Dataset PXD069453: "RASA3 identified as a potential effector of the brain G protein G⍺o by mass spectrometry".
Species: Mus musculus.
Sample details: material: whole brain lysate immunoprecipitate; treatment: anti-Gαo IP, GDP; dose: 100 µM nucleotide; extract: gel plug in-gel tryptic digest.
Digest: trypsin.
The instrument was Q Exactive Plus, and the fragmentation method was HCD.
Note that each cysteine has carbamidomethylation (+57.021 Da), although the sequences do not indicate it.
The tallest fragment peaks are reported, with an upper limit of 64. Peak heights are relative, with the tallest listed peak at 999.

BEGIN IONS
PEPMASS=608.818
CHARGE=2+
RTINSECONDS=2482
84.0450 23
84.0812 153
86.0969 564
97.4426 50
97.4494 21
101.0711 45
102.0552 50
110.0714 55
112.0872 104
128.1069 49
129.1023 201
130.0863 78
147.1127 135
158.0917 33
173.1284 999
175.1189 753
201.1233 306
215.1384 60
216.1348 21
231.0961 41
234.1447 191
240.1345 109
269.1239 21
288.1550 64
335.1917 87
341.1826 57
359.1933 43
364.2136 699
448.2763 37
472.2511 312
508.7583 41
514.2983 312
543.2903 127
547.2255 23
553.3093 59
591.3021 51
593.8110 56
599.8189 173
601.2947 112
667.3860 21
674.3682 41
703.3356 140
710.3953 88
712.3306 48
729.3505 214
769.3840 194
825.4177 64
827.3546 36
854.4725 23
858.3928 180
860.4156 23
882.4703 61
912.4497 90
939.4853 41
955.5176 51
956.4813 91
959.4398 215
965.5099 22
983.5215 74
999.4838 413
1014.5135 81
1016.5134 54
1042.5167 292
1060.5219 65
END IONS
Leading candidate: SISSDGRPLER
P(correct): 0.99
Elemental formula: C49H85N17O19
Calculated mass: 1215.6208 Da
Explained intensity: 58%
Backbone bonds with an ion: 5 of 10
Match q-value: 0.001
From protein: Signal-induced proliferation-associated 1-like protein 1 (Sipa1l1, Q8C0T5)
Location: 1114-1124
Species: Mus musculus
Measured neutral mass: 1215.621 Da
Fragment assignments: y1 (175.12), y4 (514.30), y6++ (364.21), y9 (1016.51), y9++ (508.76), b2 (201.12), b3 (288.16), b7 (703.34), b10 (1042.52), y1-NH3 (158.09), y6-NH3 (710.40), y7-NH3 (825.42), y8-NH3 (912.45), y9-NH3 (999.48), a2 (173.13), a10 (1014.51), imm(E-H2O) (84.05), imm(L/I) (86.10), imm(E) (102.06), imm(R-NH3) (112.09)